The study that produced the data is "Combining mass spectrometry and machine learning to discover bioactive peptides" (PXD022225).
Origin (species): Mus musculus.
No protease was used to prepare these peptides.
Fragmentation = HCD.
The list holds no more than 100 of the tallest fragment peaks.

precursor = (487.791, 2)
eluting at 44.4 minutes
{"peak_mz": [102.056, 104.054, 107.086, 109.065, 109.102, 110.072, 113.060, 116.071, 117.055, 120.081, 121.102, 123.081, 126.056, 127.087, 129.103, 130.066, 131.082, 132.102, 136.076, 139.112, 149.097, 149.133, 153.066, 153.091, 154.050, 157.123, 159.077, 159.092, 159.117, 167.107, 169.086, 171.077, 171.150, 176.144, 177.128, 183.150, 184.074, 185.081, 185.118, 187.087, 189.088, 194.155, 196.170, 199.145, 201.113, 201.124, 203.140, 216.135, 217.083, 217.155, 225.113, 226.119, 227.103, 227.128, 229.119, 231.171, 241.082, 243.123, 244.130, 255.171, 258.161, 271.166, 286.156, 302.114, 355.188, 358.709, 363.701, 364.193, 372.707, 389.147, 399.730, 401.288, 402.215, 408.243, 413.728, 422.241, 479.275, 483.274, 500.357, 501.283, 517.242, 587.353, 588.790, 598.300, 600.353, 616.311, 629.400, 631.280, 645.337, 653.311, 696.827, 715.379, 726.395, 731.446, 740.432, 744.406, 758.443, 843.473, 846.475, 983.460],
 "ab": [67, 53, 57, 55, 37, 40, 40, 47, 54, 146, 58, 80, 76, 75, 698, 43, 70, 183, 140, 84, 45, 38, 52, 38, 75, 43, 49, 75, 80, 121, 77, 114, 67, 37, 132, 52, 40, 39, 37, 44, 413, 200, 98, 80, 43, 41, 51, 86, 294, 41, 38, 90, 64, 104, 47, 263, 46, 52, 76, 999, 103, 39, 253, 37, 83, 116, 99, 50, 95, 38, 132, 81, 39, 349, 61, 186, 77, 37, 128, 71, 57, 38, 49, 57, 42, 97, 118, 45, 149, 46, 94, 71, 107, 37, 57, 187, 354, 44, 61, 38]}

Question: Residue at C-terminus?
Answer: L/I (leucine or isoleucine).

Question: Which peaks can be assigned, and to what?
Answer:
y1+ 132.102
y2+ 231.171
y6+ 731.446
y7+ 846.475
b2+ 244.130
b4+ 517.242
b5+ 645.337
b6+ 744.406
b6++ 372.707
b7+ 843.473
b7++ 422.241
b2-H2O+ 226.119
b2-NH3+ 227.103
b6-H2O+ 726.395
b6-H2O++ 363.701
b6-NH3++ 364.193
b7-NH3++ 413.728
a2+ 216.135
a3+ 402.215
precursor-NH3++ 479.275
int(DWS) 389.147
int(WSKV) 501.283
imm(W) 159.092

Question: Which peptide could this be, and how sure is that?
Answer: KDWSKVVL (prob. 0.99)

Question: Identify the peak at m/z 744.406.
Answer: The peak at m/z 744.406 is the ion b6+, which here means the first 6 residues (KDWSKV), charge 1+.